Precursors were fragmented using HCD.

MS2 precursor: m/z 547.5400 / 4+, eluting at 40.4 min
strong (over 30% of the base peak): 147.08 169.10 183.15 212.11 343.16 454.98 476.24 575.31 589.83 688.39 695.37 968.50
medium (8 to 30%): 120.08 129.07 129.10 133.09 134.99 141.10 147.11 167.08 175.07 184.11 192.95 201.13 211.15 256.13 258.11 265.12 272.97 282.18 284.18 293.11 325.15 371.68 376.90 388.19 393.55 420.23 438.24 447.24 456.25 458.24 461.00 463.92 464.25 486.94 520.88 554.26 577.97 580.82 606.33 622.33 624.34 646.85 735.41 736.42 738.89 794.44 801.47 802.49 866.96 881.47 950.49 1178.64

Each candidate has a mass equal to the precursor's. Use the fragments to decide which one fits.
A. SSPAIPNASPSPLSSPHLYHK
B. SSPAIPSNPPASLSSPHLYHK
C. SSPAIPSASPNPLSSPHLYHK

C, which is SSPAIPSASPNPLSSPHLYHK. Number of matched b and y ions: 13 for A, 10 for B and 17 for C.

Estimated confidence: 0.99
Annotated peaks: 129.10 y1-H2O, 147.08 a2, 147.11 y1, 175.07 b2, 256.13 internal-SPA, 282.18 internal-PAI, 284.18 y2, 325.15 b4-H2O, 343.16 b4, 393.55 y10(3+), 438.24 b5-H2O, 447.24 y3, 456.25 b5, 463.92 y12(3+), 464.25 y12(3+) iso1, 476.24 y8-NH3(2+), 554.26 internal-PSASPN, 577.97 y16(3+), 580.82 y10-H2O(2+), 589.83 y10(2+), 622.33 b7-H2O, 646.85 y11(2+), 695.37 y12(2+), 738.89 y13(2+), 794.44 y6, 881.47 y7, 950.49 y8-H2O, 968.50 y8, 1178.64 y10